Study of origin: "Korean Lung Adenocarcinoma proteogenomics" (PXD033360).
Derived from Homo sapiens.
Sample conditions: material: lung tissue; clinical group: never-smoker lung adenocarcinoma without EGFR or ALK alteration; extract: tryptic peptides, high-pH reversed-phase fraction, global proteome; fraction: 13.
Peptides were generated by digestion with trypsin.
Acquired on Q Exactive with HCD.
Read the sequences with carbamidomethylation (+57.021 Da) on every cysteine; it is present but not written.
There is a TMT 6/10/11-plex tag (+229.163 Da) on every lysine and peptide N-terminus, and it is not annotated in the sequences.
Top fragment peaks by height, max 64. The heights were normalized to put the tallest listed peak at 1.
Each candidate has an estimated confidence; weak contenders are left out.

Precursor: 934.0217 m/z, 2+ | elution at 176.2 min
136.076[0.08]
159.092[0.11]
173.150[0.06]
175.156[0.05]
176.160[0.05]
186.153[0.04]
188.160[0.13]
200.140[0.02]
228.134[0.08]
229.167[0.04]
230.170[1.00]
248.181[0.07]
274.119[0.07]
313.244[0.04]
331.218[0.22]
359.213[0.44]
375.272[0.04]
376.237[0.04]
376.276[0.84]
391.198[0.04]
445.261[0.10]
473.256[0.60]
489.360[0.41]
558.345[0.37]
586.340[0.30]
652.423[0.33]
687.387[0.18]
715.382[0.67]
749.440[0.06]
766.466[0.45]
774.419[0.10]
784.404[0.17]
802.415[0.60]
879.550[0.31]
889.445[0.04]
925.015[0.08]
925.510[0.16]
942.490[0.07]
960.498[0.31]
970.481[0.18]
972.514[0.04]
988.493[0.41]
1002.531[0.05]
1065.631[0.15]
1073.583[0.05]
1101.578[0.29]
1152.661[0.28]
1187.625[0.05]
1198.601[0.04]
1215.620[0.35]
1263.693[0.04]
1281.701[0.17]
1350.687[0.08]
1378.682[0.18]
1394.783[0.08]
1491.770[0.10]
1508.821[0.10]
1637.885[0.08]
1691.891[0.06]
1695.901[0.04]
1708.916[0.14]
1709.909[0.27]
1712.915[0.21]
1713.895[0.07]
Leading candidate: ENLESWLNYLK 99%
Calculated monoisotopic mass: 1866.0293 Da | Precursor error: -0.2 ppm | Bond coverage: 10 of 10 | Protein match: Guanine nucleotide-binding protein-like 3 (GNL3, Q9BVP2) | Neutral mass: 1866.029 Da
Marked peaks: {"imm Y": 136.076, "imm W": 159.092, "int. NL-CO": 200.140, "int. NL": 228.134, "whole tag": 230.170, "int. SW": 274.119, "a1": 331.218, "b1": 359.213, "y1": 376.276, "int. LNY": 391.198, "a2": 445.261, "b2": 473.256, "y2": 489.360, "a3": 558.345, "b3": 586.340, "y3": 652.423, "a4": 687.387, "b4": 715.382, "y4-NH3": 749.440, "y4": 766.466, "a5": 774.419, "b5-H2O": 784.404, "b5": 802.415, "y5": 879.550, "parent-H2O^2+": 925.015, "parent-NH3^2+": 925.510, "a6": 960.498, "b6-H2O": 970.481, "b6": 988.493, "y6": 1065.631, "a7": 1073.583, "b7": 1101.578, "y7": 1152.661, "a8": 1187.625, "b8-NH3": 1198.601, "b8": 1215.620, "y8-H2O": 1263.693, "y8": 1281.701, "a9": 1350.687, "b9": 1378.682, "y9": 1394.783, "b10": 1491.770, "y10": 1508.821}